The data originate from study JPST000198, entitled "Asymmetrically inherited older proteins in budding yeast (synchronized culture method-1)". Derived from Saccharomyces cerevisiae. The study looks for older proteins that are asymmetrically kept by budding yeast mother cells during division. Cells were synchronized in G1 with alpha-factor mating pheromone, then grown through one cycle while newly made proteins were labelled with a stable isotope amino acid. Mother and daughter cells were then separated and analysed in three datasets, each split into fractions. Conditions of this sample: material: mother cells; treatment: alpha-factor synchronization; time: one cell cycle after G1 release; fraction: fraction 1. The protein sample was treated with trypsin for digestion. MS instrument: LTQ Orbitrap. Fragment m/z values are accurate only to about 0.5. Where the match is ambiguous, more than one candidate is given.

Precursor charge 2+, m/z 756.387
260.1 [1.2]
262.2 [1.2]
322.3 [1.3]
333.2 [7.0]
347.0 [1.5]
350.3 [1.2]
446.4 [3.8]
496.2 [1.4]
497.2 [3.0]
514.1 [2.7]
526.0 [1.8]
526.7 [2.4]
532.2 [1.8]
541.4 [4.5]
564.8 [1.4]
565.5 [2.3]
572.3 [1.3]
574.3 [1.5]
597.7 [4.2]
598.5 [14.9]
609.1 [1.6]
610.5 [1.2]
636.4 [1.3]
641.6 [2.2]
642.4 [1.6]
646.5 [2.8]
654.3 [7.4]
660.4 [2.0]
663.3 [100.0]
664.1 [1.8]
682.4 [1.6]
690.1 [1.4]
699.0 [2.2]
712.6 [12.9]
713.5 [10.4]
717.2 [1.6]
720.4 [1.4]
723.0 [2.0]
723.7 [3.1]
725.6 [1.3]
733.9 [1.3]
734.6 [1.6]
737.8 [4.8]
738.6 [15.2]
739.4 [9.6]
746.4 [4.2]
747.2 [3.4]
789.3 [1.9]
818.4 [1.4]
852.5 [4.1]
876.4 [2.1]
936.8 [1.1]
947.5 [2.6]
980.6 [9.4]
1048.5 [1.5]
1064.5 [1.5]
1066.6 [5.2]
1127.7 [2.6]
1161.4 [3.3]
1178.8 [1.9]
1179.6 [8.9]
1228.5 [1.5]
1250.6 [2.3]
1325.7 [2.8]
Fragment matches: y5 (565.5), y12(2+) (663.3), y13(2+) (699.0), y8 (852.5), b8 (876.4), b9 (947.5), y9 (980.6), y10 (1127.7), y12 (1325.7)
Candidate: DAPTFQESALIADK(+6), probability 99%
Formula: C60[13C]6H104N16O24 | Explained intensity: 41% | Backbone bonds with an ion: 7 of 13 | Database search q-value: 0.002 | Taxon: Saccharomyces cerevisiae | Order not shown by the fragments: P3-T4, E7-S8, L10-K14